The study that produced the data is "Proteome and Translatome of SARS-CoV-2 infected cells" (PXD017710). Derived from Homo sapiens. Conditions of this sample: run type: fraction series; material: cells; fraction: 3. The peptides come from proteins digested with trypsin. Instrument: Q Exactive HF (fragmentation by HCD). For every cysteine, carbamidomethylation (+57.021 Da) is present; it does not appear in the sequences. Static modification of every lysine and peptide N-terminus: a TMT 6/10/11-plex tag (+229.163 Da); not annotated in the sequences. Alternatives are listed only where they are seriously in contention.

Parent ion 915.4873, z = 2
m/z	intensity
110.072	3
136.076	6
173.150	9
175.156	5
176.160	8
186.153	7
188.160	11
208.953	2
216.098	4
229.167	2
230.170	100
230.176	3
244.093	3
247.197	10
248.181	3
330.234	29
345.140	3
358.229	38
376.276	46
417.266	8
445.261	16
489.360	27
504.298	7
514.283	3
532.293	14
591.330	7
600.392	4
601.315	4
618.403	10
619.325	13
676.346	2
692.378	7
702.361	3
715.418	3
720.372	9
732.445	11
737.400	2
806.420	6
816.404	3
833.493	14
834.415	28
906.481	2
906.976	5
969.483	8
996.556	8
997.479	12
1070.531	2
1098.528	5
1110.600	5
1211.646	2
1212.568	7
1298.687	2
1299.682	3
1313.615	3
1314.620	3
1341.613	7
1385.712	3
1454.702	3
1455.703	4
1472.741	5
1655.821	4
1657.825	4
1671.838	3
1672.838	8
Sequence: QSSSTNYTNELK
Assignment confidence: 99%
Formula: C72[13C]8H130N18[15N]2O28; Calculated mass: 1828.9573 Da; Precursor mass error: +1.5 ppm; Share of listed intensity explained: 86%; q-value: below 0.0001; Protein: LIM domain and actin-binding protein 1 (LIMA1, Q9UHB6); Species: Homo sapiens; Order not fixed by the main ion series: none
Peak annotations: 136.08 (immonium Y), 216.10 (int. TN), 230.17 (whole tag), 244.09 (int. NE), 330.23 (a1), 345.14 (int. TNE), 358.23 (b1), 376.28 (y1), 417.27 (a2), 445.26 (b2), 489.36 (y2), 504.30 (a3), 514.28 (b3-H2O), 532.29 (b3), 591.33 (a4), 600.39 (y3-H2O), 601.32 (b4-H2O), 618.40 (y3), 619.33 (b4), 692.38 (a5), 702.36 (b5-H2O), 715.42 (y4-NH3), 720.37 (b5), 732.45 (y4), 806.42 (a6), 816.40 (b6-H2O), 833.49 (y5), 834.42 (b6), 906.48 (precursor-H2O++), 906.98 (precursor-NH3++), 969.48 (a7), 996.56 (y6), 997.48 (b7), 1070.53 (a8), 1098.53 (b8), 1110.60 (y7), 1211.65 (y8), 1212.57 (b9), 1298.69 (y9), 1299.68 (y9 13C), 1313.62 (a10), 1314.62 (a10 13C), 1341.61 (b10), 1385.71 (y10), 1454.70 (b11), 1455.70 (b11 13C), 1472.74 (y11)